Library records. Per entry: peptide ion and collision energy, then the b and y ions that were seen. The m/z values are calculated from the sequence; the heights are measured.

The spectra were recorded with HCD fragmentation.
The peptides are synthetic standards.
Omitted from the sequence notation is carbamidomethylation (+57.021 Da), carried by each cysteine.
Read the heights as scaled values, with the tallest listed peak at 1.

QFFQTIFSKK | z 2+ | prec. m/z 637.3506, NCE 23
147.113 / 0.182 y1, 275.208 / 0.086 y2, 276.134 / 0.434 b2, 362.240 / 0.246 y3, 423.203 / 0.189 b3,
426.253 / 0.033 y7²⁺, 499.787 / 0.241 y8²⁺, 509.308 / 0.255 y4, 551.261 / 0.061 b4, 564.298 / 0.080 b9²⁺,
573.321 / 0.207 y9²⁺, 622.392 / 0.130 y5, 723.440 / 0.416 y6, 765.393 / 0.050 b6, 851.499 / 0.361 y7,
998.567 / 1.000 y8, 1127.588 / 0.056 b9, 1145.635 / 0.100 y9

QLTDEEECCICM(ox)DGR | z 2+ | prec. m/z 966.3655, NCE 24
232.140 / 0.386 y2, 242.150 / 0.280 b2, 347.167 / 0.202 y3, 458.225 / 0.132 b4, 494.203 / 0.209 y4,
654.233 / 1.000 y5, 716.310 / 0.156 b6, 767.317 / 0.188 y6, 845.794 / 0.140 y13²⁺, 902.336 / 0.156 y14²⁺,
927.348 / 0.402 y7, 1087.379 / 0.561 y8, 1216.421 / 0.513 y9, 1278.498 / 0.148 b10, 1345.464 / 0.397 y10,
1589.533 / 0.182 y12, 1690.581 / 0.462 y13, 1700.591 / 0.229 b13

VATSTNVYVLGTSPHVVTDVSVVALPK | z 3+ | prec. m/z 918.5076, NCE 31
147.113 / 0.073 y1, 171.113 / 0.438 b2, 244.166 / 1.000 y2, 272.160 / 0.136 b3, 357.250 / 0.156 y3,
428.287 / 0.134 y4, 460.240 / 0.028 b5, 527.355 / 0.056 y5, 574.283 / 0.112 b6, 626.424 / 0.017 y6,
673.352 / 0.114 b7, 682.401 / 0.060 y13²⁺, 713.456 / 0.047 y7, 730.927 / 0.192 y14²⁺, 774.443 / 0.060 y15²⁺,
812.524 / 0.050 y8, 824.967 / 0.057 y16²⁺, 836.415 / 0.054 b8, 853.478 / 0.313 y17²⁺, 910.020 / 0.394 y18²⁺,
927.551 / 0.042 y9, 935.483 / 0.018 b9, 959.554 / 0.206 y19²⁺, 1028.599 / 0.126 y10, 1041.086 / 0.581 y20²⁺,
1090.620 / 0.160 y21²⁺, 1105.589 / 0.028 b11, 1127.667 / 0.225 y11, 1147.641 / 0.104 y22²⁺, 1198.165 / 0.073 y23²⁺,
1241.681 / 0.069 y24²⁺, 1292.205 / 0.060 y25²⁺, 1363.794 / 0.022 y13, 1460.847 / 0.151 y14, 1547.879 / 0.074 y15,
1648.927 / 0.021 y16, 1705.948 / 0.062 y17, 1725.917 / 0.032 b17, 1819.032 / 0.042 y18